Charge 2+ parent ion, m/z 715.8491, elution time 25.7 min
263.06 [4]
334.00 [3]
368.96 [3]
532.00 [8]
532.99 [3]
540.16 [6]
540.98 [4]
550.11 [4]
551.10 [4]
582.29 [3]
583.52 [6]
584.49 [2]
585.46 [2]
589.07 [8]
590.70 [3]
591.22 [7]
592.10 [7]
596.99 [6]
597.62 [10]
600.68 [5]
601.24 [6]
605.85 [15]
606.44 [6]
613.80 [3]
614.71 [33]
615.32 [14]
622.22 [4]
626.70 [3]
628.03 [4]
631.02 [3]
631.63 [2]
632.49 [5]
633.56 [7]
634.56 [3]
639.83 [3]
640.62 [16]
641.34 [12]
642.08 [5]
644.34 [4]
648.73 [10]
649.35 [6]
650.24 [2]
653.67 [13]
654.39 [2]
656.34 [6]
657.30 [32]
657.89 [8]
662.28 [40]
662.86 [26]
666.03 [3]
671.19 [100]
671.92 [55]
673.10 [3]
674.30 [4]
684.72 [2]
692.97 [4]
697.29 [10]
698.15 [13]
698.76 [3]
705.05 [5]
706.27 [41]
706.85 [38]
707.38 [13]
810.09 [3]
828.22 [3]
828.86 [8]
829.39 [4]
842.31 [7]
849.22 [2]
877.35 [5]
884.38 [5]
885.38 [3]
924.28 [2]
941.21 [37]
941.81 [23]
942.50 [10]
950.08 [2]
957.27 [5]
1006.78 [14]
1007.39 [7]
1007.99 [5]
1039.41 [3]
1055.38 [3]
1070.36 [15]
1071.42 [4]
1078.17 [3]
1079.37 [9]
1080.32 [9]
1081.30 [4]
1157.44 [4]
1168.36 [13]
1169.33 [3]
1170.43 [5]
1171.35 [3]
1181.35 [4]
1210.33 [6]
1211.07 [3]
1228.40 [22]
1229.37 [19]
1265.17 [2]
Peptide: LFDNVHGTGESALA
Probability correct: 0.99
Modified residues: none | Chemical formula: C62H95N17O22 | Calculated monoisotopic mass: 1429.6838 Da | Share of listed intensity explained: 34% | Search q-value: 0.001 | Protein: Adenosylhomocysteinase (ahcY, Q9HN50) | Protein positions: 189-202 | Taxon: Halobacterium salinarum | Residues the ladder does not order: L1-F2, H6-T8, G9-E10
Fragment assignments: y9 = 842.31, y10 = 941.21, y11 = 1055.38, y12 = 1170.43, b5 = 589.07, b8 = 884.38, b10 = 1070.36, b11 = 1157.44, b12 = 1228.40, b12++ = 614.71, b13++ = 671.19, b9-NH3 = 924.28, b12-H2O = 1210.33, a6 = 698.15, prec-H2O++ = 706.85, b8 M+1 = 885.38, b10 M+1 = 1071.42, y12 M+1 = 1171.35, b12 M+1 = 1229.37

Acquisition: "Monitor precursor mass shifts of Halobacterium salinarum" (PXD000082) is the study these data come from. The study covers Halobacterium salinarum and Homo sapiens. Experimental condition: strain: NRC-1; material: gas vesicle-depleted cell lysate; medium: complex Halobacterium medium with trace metals (CM+). The sample was digested using trypsin. Fragmentation: CID; instrument: LTQ Orbitrap. Fragment tolerance: 0.5 m/z.